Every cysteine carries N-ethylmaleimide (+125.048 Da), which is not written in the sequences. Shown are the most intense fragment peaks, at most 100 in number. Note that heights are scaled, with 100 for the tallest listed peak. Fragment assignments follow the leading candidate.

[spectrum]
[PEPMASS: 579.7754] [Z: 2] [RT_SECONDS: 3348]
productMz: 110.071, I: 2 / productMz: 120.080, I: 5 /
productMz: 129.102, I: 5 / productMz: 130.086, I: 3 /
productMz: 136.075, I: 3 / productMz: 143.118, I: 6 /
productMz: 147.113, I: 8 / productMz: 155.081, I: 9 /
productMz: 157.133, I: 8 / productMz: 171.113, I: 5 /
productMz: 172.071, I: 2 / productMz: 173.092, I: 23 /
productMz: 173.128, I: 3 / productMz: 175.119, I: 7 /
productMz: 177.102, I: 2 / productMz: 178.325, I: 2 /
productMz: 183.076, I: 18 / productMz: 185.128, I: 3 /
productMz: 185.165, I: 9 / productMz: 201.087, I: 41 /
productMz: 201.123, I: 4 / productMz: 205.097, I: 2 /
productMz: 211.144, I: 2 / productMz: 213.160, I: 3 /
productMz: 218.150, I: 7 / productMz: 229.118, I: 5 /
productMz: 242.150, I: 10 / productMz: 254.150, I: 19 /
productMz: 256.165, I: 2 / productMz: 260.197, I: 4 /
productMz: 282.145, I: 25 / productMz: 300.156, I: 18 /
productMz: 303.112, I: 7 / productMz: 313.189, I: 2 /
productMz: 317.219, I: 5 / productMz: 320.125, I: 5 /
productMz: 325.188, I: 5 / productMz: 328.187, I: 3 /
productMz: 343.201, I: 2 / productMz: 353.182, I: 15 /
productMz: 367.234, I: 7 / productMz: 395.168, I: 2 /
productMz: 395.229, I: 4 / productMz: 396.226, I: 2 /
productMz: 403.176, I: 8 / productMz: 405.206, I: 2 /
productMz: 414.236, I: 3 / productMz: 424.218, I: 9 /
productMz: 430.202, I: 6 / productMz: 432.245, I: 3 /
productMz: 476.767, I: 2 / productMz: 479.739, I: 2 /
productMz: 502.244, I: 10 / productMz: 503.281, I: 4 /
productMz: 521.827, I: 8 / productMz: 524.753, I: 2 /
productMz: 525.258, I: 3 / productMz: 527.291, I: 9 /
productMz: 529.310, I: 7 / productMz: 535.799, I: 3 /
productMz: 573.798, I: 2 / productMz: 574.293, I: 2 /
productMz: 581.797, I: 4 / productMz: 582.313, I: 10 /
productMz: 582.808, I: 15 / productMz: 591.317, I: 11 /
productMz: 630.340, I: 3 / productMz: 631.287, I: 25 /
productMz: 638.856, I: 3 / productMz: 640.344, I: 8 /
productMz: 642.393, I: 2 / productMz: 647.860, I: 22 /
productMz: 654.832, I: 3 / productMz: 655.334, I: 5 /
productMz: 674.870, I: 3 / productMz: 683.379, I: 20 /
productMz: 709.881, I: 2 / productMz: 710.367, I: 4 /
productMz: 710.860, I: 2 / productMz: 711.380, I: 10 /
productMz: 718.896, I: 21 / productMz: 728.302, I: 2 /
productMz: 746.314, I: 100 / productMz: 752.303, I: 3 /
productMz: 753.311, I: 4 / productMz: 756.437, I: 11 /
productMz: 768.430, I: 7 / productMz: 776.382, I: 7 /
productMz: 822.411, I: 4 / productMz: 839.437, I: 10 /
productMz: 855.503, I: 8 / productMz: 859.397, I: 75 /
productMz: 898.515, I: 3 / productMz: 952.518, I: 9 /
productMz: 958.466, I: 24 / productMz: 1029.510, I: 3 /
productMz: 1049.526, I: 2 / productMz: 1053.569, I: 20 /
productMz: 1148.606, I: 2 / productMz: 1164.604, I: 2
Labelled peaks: 175.119 (y1 +R), 403.176 (y2 +C), 502.244 (y3 +V), 631.287 (y4 +E), 746.314 (y5 +D), 859.397 (y6 +I), 430.202 (y6(2+)), 958.466 (y7 +V), 479.739 (y7(2+)), 1029.510 (y8 +A), 201.087 (b2 +EA), 300.156 (b3 +V), 728.302 (y5-H2O), 183.076 (b2-H2O), 282.145 (b3-H2O), 395.229 (b4-H2O), 173.092 (a2), 143.118 (internal AV-CO), 171.113 (internal AV), 185.165 (internal VI-CO), 201.123 (internal ID-CO), 213.160 (internal VI), 229.118 (internal ID), 328.187 (internal VID)
Proposed sequence: EAVIDEVCR - 99%
Formula: C48H79N13O18S | Theoretical neutral mass: 1157.5387 Da | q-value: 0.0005 | Observed mass: 1157.536 Da | Order not fixed by the main ion series: none

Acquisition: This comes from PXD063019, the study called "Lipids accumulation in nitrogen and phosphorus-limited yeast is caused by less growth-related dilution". The study covers Yarrowia lipolytica and Rhodotorula toruloides. Sample details: strain: IFO0880; material: cells; method: label-free data-dependent acquisition, Orbitrap Fusion Lumos. Cleaved with trypsin. MS2 fragmentation method: HCD.